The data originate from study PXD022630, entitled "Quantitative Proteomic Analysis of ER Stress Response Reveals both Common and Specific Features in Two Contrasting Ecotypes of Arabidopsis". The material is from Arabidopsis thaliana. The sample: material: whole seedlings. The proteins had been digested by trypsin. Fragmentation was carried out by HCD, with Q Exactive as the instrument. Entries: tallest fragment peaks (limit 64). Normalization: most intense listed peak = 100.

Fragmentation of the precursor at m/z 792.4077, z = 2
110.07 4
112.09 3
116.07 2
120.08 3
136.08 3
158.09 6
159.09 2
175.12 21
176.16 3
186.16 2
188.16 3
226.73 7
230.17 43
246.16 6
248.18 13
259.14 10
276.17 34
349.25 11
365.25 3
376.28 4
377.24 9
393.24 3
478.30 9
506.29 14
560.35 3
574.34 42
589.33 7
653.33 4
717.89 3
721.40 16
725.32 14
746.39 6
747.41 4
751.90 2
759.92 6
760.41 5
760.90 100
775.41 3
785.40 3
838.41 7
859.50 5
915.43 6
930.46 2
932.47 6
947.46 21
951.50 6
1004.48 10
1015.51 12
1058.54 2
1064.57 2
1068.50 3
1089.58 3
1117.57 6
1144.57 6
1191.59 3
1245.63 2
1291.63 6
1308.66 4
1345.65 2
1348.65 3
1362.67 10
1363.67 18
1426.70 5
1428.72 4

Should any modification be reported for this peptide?
Yes. The peptide carries the following: a TMT 6/10/11-plex tag on the N-terminus and carbamidomethylation on C3.

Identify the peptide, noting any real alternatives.
(tmt)-YGC(cam)DILLEDTR
Est. probability: 99%
Runners-up: none

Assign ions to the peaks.
  230.17 tag ion
  276.17 y2
  175.12 y1
  725.32 b4
  259.14 y2-NH3
  838.41 b5
  158.09 y1-NH3
  951.50 b6
  859.50 y7
  1308.66 b9
  112.09 immonium R-NH3
  365.25 a1
  136.08 immonium Y
  393.24 b1
  1191.59 y10
  1064.57 b7
Probable second peptide in the scan: (tmt)-FEM(ox)WGDGLQTR (2+), giving b2 506.29, y5 574.34, b3 653.33, y7 746.39, y8 932.47, b7 1068.50